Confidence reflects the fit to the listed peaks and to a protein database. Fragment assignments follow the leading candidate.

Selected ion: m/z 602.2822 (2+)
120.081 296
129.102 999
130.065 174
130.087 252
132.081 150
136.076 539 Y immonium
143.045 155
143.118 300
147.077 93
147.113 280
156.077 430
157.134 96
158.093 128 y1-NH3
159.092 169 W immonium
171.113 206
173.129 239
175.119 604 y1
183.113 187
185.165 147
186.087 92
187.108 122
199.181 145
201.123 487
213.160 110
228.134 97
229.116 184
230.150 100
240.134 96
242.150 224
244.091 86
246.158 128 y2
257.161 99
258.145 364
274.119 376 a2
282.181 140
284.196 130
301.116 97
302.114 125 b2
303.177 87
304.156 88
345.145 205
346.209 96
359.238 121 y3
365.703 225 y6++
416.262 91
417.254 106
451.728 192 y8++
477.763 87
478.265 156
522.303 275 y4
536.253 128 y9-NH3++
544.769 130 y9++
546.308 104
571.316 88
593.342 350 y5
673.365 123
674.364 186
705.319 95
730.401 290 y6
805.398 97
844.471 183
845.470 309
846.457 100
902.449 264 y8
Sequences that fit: {"DWGDHAYIAR": "99%"}
Molecular formula: C54H74N16O16
Calculated monoisotopic mass: 1202.5469 Da
Error: +2.5 ppm
Explained intensity: 32%
Cleavages seen: 8 of 9
Species: Mus musculus
Observed mass: 1202.550 Da
Peptide ends: one end was not made by the enzyme
Order not fixed by the main ion series: G3-D4

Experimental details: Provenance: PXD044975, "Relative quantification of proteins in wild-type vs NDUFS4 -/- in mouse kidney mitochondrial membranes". Sample species: Mus musculus. Sample conditions: material: kidney mitochondrial membranes; genotype: wild type; health: healthy; time: age 4-5 weeks. Protease for the digest: trypsin. Mass spectrometer: Q Exactive HF. Fragmentation method: HCD.